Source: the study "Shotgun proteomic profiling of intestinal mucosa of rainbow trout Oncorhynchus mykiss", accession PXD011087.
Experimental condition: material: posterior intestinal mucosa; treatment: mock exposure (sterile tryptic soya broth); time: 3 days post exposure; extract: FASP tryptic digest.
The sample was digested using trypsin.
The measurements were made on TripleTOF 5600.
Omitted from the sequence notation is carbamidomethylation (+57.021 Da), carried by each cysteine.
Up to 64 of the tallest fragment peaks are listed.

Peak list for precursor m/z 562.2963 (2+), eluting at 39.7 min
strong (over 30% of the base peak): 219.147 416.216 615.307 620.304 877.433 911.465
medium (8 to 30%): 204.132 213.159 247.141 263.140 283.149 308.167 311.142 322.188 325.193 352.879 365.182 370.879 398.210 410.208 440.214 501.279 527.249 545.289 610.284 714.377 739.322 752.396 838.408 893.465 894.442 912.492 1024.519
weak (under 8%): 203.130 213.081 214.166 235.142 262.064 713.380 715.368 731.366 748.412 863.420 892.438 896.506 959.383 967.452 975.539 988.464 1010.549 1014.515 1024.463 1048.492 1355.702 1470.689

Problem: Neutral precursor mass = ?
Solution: The calculation (m/z − 1.00728) × 2 returns 1122.578 Da.

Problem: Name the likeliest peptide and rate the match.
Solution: VFYVAQPDGK
Match probability: 99%

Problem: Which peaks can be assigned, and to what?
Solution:
877.433  y8
416.216  y4
615.307  y6
219.147  a2
247.141  b2
714.377  y7
1024.519  y9
398.210  y4-H2O
527.249  y5-NH3
204.132  y2
263.140  int(YV)
410.208  b3
235.142  int(YV-CO)